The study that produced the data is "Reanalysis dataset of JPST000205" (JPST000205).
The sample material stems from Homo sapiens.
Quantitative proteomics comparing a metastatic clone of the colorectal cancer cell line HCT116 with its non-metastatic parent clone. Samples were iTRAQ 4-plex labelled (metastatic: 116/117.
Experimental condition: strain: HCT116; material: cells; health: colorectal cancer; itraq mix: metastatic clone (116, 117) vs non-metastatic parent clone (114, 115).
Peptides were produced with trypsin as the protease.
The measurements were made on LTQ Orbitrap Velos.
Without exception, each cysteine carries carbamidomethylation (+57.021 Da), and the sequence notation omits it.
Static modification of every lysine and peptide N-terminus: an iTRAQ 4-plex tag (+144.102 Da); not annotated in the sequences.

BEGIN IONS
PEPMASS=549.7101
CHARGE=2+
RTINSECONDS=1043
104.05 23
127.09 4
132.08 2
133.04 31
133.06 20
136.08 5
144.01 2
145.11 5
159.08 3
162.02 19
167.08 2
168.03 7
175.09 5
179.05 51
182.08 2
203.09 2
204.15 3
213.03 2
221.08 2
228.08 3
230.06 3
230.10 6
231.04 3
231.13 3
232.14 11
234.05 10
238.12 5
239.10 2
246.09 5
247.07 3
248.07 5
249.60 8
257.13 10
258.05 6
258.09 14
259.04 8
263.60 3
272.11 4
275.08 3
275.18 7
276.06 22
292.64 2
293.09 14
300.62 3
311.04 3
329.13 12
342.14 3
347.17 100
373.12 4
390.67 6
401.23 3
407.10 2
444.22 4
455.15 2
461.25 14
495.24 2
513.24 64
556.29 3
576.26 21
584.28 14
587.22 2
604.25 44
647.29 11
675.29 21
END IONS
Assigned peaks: {"104.05": "immonium M", "133.04": "immonium C(cam)", "175.09": "internal AM-CO", "179.05": "y1", "203.09": "internal AM", "204.15": "a1", "230.10": "internal PC-CO", "232.14": "b1", "246.09": "internal MN", "258.09": "internal PC", "275.08": "y2-H2O", "276.06": "y2-NH3", "293.09": "y2", "329.13": "internal PCA", "347.17": "b2", "373.12": "internal DPC", "407.10": "y3-NH3", "444.22": "b3", "576.26": "a4", "604.25": "b4", "647.29": "a5", "675.29": "b5"}
Matches:
1) SDPCAMNC, 99%
Molecular formula: C38[13C]3H67N12[15N]O16S3; Calculated mass: 1097.4062 Da; Error: -0.5 ppm; Share of listed intensity explained: 59%; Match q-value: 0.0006; Species: Homo sapiens; Residues whose order the peaks leave open: none